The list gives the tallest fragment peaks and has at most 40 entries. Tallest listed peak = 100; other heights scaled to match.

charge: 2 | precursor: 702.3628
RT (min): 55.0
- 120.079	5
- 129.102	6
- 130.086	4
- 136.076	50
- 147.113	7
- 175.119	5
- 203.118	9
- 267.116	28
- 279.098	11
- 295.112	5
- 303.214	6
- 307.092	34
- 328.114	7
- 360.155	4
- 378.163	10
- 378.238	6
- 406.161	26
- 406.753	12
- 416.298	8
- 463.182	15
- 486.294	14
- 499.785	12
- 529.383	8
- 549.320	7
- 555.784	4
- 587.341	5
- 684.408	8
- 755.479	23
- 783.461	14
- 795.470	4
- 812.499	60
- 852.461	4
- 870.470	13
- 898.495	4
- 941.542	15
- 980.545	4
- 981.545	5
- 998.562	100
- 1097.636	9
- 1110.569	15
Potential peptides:
  [Formyl]-DYVGEGPEILRK, probability 0.90
PTMs: formylation on the N-terminus
Error: +1.3 ppm
Matched intensity: 75%
Cleavages seen: 9 of 11
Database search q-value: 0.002
Measured neutral mass: 1402.711 Da
Residues the ladder does not order: D1-Y2, P7-E8
Peaks accounted for:
ion	m/z
y_9	998.562
y_7	812.499
immonium Y	136.076
b_2	307.092
b_3	406.161
y_6	755.479
b_4	463.182
y_8	941.542
y_7++	406.753
y_9++	499.785
a_2	279.098
a_3	378.163
y_10	1097.636
y_4	529.383
y_3	416.298
y_10++	549.320
y_1	147.113
y_1-H2O	129.102
y_6++	378.238
y_2	303.214
y_9-NH3	981.545
y_9-H2O	980.545
y_7-NH3	795.470
y_1-NH3	130.086

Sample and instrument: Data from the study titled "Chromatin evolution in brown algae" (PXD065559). The sample: organism: Undaria pinnatifida; medium: Provasoli enriched seawater; extract: acid-extracted histones, in-gel trypsin digest; method: Orbitrap Astral, data-dependent acquisition. Digestion was done with trypsin. Fragmentation technique: HCD.